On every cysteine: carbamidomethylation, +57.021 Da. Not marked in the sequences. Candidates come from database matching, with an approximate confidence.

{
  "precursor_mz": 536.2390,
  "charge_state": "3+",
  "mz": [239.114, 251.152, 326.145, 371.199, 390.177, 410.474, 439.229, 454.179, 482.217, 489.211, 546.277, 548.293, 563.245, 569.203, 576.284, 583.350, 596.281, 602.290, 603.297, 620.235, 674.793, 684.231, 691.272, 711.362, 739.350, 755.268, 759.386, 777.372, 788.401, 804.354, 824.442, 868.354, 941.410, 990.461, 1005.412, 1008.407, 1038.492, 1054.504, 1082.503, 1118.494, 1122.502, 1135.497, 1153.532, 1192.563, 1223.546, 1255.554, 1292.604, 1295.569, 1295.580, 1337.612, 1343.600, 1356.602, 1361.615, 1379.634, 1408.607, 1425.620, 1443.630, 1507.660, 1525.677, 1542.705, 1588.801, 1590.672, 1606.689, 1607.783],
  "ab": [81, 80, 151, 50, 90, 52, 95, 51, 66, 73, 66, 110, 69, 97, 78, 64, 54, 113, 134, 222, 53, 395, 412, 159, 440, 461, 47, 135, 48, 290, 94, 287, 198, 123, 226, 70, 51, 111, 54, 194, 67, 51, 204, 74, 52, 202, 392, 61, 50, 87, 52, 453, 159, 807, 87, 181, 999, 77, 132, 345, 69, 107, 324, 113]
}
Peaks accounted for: y3 +CM[Oxidation]K = 454.179, y4 +D = 569.203, y5 +D = 684.231, y6 +A = 755.268, y7 +L = 868.354, y8 +H = 1005.412, y9 +L = 1118.494, y10 +H = 1255.554, y11 +T = 1356.602, y12 +S = 1443.630, b4 = 489.211, b5 +L = 602.290, b6 +H = 739.350, b9 +LAD = 1038.492, b10 +D = 1153.532, y3-64 = 390.177, y5-64 = 620.235, y6-64 = 691.272, y7-64 = 804.354, y8-64 = 941.410, y11-64 = 1292.604, y12-64 = 1379.634, y12-18 = 1425.620, precursor = 1606.689, int(TH) = 239.114, int(HL) = 251.152, int(STH) = 326.145, int(STHL) = 439.229
Proposed sequence: YSTHLHLADDCM[Oxidation]K 99%
Chemical formula: C67H103N19O23S2
Monoisotopic mass: 1605.6916 Da
Backbone bonds with an ion: 10 of 12
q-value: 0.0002
Source protein: Syntaxin-binding protein 2 (Stxbp2, Q64324)
Residues: 343-355
Species: Mus musculus
Residues whose order the peaks leave open: C11-K13

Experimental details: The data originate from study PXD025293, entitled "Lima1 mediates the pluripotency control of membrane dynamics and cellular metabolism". The sample comes from Mus musculus. Sample conditions: treatment: proximity-dependent biotinylation of Lima1 interactors; extract: anti-biotin antibody enrichment of biotinylated peptides. Protein digestion was performed with trypsin. The measurements were made on timsTOF Pro. The peak lists were processed by MaxQuant, which moves fragments of known charge to their 1+ m/z.